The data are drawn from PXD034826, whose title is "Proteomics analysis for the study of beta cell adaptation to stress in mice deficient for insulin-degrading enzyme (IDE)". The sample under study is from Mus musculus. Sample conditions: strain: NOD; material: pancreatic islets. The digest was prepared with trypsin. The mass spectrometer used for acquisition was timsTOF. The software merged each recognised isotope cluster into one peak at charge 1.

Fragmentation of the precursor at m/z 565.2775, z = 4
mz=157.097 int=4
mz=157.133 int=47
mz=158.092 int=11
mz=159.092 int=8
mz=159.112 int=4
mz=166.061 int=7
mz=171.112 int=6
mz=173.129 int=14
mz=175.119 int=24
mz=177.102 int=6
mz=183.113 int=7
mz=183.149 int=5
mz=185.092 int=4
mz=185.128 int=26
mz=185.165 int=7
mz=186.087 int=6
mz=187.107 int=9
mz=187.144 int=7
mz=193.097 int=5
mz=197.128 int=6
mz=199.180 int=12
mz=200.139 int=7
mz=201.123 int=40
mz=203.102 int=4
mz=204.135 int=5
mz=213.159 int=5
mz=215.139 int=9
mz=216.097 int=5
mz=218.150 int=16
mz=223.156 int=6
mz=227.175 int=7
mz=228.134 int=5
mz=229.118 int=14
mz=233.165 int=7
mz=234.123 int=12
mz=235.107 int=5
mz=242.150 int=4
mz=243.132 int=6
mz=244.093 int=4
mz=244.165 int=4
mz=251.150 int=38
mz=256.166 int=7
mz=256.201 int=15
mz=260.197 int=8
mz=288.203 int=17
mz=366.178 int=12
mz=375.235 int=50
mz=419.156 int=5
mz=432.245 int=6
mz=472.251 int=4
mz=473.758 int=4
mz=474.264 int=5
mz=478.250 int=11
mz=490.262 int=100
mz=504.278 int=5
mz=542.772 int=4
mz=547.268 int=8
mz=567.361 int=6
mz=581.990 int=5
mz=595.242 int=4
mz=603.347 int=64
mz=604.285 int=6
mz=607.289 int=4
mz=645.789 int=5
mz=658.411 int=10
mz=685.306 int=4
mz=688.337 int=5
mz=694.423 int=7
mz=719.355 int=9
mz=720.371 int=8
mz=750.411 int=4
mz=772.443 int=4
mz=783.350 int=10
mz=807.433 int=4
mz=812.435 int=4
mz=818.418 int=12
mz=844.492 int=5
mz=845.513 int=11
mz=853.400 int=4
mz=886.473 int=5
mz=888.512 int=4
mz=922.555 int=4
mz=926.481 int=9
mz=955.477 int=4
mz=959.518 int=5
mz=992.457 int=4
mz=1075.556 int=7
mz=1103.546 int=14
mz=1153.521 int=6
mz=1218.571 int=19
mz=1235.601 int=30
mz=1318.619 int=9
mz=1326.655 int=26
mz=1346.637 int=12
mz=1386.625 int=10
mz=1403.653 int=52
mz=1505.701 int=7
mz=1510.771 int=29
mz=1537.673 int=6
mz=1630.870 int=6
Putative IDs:
  LHDINAQMVED[+57.0215]QGFLDSLR	15%
  LHDINAQMVE[+57.0215]DQGFLDSLR	15%
  LHDINAQM[+57.0215]VEDQGFLDSLR	5%
Observed mass: 2257.081 Da
What each peak is (best match):
y1-NH3 158.092
y1 175.119
a2 223.156
b2 251.150
y2 288.203
b3 366.178
y3 375.235
y4-H2O 472.251
y4 490.262
y5 603.347
y6 750.411
y7 807.433
y10-H2O 1218.571
y11-NH3 1318.619